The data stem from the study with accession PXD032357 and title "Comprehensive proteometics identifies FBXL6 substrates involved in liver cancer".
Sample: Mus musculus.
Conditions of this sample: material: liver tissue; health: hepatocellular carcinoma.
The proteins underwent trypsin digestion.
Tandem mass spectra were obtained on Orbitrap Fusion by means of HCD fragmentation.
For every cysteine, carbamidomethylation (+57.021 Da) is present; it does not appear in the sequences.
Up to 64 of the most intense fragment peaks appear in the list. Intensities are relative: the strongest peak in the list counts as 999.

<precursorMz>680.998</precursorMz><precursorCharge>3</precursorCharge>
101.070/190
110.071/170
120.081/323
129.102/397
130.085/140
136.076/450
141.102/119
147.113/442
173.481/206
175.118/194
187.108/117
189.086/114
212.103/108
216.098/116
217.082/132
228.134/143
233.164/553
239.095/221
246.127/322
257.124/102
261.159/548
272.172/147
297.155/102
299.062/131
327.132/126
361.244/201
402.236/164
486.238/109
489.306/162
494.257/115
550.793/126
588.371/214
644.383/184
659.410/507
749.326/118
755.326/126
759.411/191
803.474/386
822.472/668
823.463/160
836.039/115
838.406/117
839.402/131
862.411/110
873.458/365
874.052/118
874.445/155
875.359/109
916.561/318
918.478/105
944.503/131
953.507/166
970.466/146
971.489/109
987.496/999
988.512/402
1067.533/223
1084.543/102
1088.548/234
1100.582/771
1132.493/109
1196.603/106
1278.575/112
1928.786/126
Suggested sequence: VSQQCK[GG]ENMYAVQTLK (high)
PTMs: a diglycine remnant of ubiquitin on K6
Formula: C85H141N25O29S2
Explained intensity: 27%
Bonds covered: 9 of 15
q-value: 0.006
From protein: Epsin-1 (Epn1, Q80VP1)
Residues: 92-107
Organism: Mus musculus
Matched peaks:
101.070,immonium Q
129.102,y1-H2O
130.085,y1-NH3
136.076,immonium Y
147.113,y1
187.108,b2
297.155,b3-H2O
361.244,y3
489.306,y4
588.371,y5
659.410,y6
822.472,y7
953.507,y8
1196.603,y10